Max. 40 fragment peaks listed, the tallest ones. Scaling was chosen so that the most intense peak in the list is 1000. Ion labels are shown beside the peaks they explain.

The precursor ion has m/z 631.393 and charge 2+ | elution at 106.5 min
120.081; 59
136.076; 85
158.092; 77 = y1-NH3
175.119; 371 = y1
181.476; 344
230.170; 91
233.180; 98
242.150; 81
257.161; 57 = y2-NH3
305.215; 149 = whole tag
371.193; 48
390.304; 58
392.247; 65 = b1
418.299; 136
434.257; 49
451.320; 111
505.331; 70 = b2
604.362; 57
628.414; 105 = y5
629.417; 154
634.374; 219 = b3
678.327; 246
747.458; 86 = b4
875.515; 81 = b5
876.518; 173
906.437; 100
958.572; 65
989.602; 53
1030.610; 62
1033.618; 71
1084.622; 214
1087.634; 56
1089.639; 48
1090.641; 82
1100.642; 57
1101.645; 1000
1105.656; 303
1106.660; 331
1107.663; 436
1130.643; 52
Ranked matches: {"(+304.21)-SIELQLVR": "99%"}
Chemical formula: C50[13C]7H101N13[15N]2O16
Backbone bonds with an ion: 6 of 7
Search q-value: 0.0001
Protein's organism: Mus musculus
Precursor neutral mass: 1260.771 Da
Stretches of unproven order: L6-V7

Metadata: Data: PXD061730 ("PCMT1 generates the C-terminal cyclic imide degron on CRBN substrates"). Organisms in this study: Homo sapiens and Mus musculus. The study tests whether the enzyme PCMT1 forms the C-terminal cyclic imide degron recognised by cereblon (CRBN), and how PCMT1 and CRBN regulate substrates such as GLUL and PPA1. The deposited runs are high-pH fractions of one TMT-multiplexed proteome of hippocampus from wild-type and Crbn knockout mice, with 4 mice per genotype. Digestion of the proteins employed trypsin. The instrument was Orbitrap Eclipse, and the fragmentation method was HCD.